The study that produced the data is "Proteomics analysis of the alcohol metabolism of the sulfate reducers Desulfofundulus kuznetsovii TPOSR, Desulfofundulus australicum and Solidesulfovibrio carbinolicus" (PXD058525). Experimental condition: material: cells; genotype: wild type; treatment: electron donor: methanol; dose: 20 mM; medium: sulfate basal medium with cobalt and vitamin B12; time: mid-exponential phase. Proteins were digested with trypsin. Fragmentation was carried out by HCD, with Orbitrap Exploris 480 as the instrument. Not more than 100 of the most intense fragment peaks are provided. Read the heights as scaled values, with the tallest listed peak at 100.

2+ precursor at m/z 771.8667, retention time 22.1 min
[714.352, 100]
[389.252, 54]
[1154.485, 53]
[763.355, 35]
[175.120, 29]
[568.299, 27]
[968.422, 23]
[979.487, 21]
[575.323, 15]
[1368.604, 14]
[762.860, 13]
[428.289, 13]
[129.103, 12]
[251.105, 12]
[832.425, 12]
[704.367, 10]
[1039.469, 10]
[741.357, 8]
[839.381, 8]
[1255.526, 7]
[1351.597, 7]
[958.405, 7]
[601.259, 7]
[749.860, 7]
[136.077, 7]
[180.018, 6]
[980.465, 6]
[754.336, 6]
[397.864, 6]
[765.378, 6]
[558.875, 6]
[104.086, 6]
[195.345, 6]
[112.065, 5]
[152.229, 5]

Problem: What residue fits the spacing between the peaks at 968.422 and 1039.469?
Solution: Gap: 71.047 | Match: alanine (A) | Residue mass: 71.037

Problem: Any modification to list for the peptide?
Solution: None to report.

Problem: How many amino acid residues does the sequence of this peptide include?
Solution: 12 residues long.

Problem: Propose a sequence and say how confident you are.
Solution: DYERFQEADTLR
Match probability: 0.99

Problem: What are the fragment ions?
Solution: Y immonium 136.08, y1 175.12, a2 251.11, y3 389.25, y9++ 568.30, y5 575.32, y6 704.37, y11++ 714.35, parent-H2O++ 762.86, parent-NH3++ 763.36, y7 832.43, b6 839.38, b7 968.42, y8 979.49, b8 1039.47, b9 1154.49, b10 1255.53, b11-NH3 1351.60, b11 1368.60

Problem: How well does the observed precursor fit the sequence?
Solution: The calculated m/z equals 771.8628; accordingly, the error equals +5.1 ppm.